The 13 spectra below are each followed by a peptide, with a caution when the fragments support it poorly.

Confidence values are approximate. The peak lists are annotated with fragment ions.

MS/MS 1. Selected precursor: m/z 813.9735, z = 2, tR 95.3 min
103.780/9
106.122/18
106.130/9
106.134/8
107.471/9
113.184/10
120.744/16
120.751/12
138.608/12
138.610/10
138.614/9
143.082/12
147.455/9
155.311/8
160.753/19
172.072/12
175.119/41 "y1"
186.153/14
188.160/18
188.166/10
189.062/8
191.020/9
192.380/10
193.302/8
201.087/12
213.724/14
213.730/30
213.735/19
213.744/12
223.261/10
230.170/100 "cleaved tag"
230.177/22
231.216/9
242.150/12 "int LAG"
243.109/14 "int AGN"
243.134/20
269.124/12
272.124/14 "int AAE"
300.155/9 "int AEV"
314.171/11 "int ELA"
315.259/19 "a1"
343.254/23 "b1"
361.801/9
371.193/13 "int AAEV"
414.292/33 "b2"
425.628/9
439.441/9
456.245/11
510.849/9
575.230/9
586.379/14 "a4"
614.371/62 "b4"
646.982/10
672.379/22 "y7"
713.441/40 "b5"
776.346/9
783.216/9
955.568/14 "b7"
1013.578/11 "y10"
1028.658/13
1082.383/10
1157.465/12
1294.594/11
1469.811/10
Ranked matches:
#1 [TMT6plex]-LAAEVLELAGNAAR (0.75)

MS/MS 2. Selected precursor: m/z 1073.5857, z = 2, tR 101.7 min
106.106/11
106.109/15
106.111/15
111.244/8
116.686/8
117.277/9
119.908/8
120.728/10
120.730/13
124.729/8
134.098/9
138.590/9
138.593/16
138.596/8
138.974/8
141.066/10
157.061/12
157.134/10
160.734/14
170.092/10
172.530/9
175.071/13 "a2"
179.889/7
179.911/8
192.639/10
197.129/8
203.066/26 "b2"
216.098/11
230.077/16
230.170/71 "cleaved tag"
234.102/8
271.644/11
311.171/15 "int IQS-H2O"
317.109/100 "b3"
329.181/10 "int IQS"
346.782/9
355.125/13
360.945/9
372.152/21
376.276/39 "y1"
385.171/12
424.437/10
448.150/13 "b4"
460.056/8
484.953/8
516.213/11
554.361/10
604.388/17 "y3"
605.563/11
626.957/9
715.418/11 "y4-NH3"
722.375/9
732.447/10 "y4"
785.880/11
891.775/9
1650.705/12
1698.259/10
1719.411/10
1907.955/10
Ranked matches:
#1 SDNMIIQSIALLDQLDK[TMT6plex] (0.80)

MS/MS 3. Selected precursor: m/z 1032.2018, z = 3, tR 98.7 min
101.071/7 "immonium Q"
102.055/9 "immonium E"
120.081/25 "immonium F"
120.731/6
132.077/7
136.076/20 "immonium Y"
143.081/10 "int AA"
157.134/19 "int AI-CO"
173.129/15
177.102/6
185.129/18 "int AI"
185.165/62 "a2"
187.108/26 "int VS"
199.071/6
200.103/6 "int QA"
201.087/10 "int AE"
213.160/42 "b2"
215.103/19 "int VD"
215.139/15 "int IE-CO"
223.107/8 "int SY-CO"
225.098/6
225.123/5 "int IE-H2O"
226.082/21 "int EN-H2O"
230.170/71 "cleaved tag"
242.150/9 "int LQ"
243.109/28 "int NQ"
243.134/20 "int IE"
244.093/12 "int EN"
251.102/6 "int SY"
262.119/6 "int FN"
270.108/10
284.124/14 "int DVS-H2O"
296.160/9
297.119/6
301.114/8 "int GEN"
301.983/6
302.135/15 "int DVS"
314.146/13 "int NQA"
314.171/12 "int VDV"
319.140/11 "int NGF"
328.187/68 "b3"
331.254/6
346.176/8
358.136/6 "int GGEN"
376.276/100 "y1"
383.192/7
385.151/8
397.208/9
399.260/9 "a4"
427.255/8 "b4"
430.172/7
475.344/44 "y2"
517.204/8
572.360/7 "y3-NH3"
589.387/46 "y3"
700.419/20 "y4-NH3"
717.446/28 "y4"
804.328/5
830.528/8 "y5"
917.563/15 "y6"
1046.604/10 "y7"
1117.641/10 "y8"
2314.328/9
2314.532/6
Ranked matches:
#1 LVDVSYGGENGFNQAIELAAESLQNVK[TMT6plex] (0.90)
Elemental formula: C133[13C]4H217N34[15N]O46
Error: +0.5 ppm
Intensity explained: 86%
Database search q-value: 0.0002
Order not fixed by the main ion series: L1-V2, S5-A19

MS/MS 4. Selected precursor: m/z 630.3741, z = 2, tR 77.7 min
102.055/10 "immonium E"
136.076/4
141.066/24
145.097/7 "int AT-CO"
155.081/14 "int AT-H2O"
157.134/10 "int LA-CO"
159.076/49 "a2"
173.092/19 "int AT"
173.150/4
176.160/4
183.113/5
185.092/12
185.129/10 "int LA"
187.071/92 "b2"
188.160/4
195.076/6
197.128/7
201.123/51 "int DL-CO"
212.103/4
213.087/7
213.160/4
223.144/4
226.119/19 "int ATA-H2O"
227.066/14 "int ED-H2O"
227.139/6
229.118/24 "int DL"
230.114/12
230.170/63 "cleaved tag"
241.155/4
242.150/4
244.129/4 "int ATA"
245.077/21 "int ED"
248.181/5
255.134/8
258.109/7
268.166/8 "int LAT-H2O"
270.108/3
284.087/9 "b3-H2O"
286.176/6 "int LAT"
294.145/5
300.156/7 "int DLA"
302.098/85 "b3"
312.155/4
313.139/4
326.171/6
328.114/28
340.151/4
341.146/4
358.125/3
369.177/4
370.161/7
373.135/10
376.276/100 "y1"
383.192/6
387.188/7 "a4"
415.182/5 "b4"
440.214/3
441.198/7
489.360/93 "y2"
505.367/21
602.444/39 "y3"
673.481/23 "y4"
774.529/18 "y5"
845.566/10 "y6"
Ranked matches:
#1 GEDLATAILK[TMT6plex] (0.99)
Elemental formula: C53[13C]4H99N12[15N]O18
Error: +0.1 ppm
Intensity explained: 76%
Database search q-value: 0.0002
Order not fixed by the main ion series: G1-E2

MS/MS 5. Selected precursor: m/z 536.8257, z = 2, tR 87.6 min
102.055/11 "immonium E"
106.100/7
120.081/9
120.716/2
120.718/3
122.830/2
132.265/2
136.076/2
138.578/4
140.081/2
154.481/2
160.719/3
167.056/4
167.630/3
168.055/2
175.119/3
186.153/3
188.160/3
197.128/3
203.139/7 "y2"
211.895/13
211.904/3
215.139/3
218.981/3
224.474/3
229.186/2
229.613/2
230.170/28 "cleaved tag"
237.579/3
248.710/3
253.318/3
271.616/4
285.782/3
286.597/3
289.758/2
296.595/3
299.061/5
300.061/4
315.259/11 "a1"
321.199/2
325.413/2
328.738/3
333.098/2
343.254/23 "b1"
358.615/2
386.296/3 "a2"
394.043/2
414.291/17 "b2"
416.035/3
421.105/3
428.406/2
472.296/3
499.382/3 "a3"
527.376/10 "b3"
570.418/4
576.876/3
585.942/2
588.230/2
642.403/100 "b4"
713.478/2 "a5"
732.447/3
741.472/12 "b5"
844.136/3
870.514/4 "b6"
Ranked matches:
#1 [TMT6plex]-LALDVEIA (0.98)
Elemental formula: C46[13C]4H86N9[15N]O15
Error: -0.9 ppm
Intensity explained: 59%
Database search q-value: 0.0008
Order not fixed by the main ion series: I7-A8

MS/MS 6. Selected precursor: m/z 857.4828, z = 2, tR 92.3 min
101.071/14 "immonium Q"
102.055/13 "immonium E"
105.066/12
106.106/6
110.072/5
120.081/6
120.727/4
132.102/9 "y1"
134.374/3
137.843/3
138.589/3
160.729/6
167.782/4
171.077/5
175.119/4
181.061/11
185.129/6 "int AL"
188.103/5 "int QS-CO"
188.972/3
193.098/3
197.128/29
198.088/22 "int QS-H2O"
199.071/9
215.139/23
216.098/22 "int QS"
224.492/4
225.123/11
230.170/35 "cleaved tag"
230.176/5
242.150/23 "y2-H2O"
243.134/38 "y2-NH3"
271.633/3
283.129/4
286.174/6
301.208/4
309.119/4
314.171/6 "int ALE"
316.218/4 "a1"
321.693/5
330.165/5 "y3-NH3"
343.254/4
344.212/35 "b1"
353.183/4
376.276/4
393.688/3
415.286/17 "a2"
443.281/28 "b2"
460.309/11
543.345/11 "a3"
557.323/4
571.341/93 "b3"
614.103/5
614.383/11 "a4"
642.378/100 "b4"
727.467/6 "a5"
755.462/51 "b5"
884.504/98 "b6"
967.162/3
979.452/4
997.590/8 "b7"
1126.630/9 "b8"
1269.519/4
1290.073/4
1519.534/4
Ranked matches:
#1 [TMT6plex]-NVQALEIELQSQL (0.99)
Elemental formula: C72[13C]4H129N18[15N]O25
Error: -0.1 ppm
Intensity explained: 74%
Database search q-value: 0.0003
Order not fixed by the main ion series: L9-Q12

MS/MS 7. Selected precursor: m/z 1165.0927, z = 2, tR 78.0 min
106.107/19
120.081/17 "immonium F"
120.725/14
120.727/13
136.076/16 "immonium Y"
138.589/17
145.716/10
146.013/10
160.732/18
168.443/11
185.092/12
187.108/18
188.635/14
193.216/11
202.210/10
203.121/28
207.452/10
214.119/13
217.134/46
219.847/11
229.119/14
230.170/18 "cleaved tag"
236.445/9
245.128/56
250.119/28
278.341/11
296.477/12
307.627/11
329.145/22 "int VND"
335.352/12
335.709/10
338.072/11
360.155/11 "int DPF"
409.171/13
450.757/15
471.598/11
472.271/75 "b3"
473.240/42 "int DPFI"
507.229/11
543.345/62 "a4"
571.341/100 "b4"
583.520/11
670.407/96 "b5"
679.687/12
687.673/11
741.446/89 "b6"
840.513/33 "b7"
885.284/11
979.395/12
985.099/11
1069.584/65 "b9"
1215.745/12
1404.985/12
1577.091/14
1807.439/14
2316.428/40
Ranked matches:
#1 [TMT6plex]-GANVVAVNDPFIDVNYMVY (0.75)

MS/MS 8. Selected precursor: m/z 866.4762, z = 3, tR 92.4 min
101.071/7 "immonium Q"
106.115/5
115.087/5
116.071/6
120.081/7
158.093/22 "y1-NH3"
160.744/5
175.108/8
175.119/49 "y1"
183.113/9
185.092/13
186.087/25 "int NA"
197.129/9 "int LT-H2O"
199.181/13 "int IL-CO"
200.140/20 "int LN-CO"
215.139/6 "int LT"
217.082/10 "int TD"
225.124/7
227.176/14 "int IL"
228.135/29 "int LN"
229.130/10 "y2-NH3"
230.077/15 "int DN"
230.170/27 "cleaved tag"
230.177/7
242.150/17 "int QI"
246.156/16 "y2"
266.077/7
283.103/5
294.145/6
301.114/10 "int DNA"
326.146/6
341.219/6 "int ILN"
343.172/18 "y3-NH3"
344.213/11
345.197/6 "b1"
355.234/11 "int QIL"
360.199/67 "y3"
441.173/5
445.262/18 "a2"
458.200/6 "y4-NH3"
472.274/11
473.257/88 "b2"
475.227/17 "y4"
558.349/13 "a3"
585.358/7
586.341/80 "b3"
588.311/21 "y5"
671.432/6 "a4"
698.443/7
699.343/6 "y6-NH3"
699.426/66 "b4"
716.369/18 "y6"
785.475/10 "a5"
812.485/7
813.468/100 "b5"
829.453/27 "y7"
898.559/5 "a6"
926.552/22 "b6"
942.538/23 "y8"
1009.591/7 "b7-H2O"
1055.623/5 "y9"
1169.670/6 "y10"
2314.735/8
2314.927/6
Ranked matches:
#1 [TMT6plex]-N[Deamidated]QILNLTTDNANILLQIDNAR (0.55)
#2 [TMT6plex]-NQ[Deamidated]ILNLTTDNANILLQIDNAR (0.40)
Too few site-determining ions to place the modification firmly.

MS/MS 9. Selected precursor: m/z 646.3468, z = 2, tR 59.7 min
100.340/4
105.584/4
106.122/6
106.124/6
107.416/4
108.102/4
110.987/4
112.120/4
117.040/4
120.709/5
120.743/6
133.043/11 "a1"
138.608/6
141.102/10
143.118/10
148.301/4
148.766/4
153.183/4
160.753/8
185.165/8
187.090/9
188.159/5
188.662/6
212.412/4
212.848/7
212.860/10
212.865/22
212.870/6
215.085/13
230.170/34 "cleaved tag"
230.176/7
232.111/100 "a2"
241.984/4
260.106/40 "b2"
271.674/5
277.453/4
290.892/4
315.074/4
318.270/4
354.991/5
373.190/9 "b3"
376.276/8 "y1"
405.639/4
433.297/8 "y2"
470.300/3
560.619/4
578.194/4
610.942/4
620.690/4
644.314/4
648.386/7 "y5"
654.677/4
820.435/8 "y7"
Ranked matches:
#1 C[Carbamidomethyl]VLVGDGGTGK[TMT6plex] (0.99)
Elemental formula: C51[13C]4H95N14[15N]O18S
Error: -1.1 ppm
Intensity explained: 47%
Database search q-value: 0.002
Order not fixed by the main ion series: C1-V2, G5-D6, G7-T9

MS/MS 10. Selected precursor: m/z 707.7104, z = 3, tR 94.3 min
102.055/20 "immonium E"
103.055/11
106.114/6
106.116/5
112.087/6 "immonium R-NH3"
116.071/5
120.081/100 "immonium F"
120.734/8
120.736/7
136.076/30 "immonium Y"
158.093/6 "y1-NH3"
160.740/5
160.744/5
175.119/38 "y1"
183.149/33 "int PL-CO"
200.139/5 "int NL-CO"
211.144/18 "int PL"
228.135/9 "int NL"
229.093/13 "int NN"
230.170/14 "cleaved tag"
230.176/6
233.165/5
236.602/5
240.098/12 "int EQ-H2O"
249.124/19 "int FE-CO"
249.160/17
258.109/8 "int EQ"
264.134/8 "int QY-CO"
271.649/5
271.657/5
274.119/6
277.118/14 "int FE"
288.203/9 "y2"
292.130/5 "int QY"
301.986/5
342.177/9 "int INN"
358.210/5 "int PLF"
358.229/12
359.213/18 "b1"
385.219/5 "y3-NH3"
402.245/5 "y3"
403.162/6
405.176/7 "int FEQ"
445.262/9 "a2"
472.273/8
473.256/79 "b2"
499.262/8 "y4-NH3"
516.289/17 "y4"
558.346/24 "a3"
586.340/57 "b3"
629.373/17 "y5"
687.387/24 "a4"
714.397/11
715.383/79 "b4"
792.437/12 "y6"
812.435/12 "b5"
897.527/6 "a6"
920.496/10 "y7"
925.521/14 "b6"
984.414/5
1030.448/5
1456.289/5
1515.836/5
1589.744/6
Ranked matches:
#1 [TMT6plex]-Q[Deamidated]NLEPLFEQYINNLR (0.55)
#2 [TMT6plex]-QN[Deamidated]LEPLFEQYINNLR (0.45)
Too few site-determining ions to place the modification firmly.

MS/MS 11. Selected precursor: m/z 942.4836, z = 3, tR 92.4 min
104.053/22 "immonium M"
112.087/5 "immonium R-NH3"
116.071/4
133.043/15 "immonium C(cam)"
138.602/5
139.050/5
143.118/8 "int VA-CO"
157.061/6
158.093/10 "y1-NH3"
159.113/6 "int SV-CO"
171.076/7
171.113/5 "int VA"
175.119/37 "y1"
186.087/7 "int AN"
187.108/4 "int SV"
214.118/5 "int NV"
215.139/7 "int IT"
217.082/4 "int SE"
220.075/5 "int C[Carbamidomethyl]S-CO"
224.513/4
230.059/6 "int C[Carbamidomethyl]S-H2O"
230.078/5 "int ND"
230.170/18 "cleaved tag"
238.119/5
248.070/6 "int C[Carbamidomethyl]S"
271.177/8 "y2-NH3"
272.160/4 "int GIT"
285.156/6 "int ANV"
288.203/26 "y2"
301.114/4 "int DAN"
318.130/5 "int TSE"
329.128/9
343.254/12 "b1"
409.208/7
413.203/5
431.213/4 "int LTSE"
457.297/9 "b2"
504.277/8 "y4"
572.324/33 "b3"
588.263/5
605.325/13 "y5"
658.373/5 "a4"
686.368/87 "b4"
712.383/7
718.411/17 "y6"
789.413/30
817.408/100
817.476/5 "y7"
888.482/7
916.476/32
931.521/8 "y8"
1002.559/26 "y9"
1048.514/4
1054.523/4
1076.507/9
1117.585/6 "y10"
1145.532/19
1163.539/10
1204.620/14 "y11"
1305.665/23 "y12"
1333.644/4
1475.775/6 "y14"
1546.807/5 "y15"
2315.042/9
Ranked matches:
#1 [TMT6plex]-LNDNM[Oxidation]VC[Carbamidomethyl]SVAGITSDANVLTSELR at M+1 (0.90)
Elemental formula: C113[13C]4H199N32[15N]O43S2
Intensity explained: 63%
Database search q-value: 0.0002
Order not fixed by the main ion series: M5-V9, G11-I12, S21-E22

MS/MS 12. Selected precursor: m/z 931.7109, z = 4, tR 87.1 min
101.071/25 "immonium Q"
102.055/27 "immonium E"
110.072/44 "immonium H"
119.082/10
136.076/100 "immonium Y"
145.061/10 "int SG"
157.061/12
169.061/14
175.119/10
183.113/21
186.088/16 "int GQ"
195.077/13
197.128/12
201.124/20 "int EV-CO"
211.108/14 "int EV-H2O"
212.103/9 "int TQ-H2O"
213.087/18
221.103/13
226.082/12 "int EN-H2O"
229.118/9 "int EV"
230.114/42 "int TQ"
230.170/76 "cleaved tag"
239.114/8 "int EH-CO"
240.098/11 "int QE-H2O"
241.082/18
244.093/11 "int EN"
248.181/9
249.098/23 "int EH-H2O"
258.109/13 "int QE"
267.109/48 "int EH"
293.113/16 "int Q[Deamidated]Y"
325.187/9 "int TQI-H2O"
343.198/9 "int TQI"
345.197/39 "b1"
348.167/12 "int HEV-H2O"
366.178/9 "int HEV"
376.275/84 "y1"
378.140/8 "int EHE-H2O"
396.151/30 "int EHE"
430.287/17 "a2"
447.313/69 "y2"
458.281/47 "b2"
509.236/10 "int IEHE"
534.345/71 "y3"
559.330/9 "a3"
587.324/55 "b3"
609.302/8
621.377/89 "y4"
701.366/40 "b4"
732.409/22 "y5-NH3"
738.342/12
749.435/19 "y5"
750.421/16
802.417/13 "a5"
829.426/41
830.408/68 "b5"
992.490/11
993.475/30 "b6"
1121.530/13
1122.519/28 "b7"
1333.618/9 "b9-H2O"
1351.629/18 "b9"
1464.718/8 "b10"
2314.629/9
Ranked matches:
#1 [TMT6plex]-DIENQ[Deamidated]YETQITQIEHEVSSSGQEVQSSAK[TMT6plex] (0.65)
#2 [TMT6plex]-DIENQYETQ[Deamidated]ITQIEHEVSSSGQEVQSSAK[TMT6plex] (0.30)
Too few site-determining ions to place the modification firmly.

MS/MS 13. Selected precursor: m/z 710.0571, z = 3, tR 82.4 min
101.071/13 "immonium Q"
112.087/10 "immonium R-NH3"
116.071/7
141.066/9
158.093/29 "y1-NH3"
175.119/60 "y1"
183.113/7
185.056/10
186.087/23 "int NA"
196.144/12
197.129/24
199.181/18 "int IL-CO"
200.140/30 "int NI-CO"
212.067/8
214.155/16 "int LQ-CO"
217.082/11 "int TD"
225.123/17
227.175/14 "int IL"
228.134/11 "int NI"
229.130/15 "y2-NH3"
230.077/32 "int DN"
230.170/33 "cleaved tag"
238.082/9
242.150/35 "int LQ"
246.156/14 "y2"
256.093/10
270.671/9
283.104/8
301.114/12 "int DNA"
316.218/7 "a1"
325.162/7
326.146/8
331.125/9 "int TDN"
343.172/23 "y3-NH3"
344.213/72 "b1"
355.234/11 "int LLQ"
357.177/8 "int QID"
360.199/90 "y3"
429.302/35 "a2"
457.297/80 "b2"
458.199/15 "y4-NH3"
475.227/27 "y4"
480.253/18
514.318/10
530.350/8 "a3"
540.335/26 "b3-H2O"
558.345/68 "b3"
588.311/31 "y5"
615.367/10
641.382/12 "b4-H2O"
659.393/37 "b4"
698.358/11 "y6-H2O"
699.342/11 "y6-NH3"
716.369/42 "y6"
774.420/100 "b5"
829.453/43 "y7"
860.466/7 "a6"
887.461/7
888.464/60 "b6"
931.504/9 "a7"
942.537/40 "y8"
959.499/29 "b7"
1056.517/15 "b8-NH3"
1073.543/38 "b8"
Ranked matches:
#1 [TMT6plex]-NLTTDNANILLQIDNAR (0.99)
Elemental formula: C87[13C]4H155N26[15N]O31
Error: +0.4 ppm
Intensity explained: 88%
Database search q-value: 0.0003
Order not fixed by the main ion series: none

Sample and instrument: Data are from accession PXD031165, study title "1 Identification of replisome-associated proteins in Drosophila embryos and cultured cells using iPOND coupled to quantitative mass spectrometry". The material is from Drosophila melanogaster. Sample conditions: material: whole embryos; time: 3-5 h after egg laying (post-MZT); extract: iPOND streptavidin pull-down of EdU-labelled nascent chromatin; multiplexed conditions: EdU pulse and thymidine chase replicates. Digestion was done with trypsin. For these spectra the fragmentation method was HCD.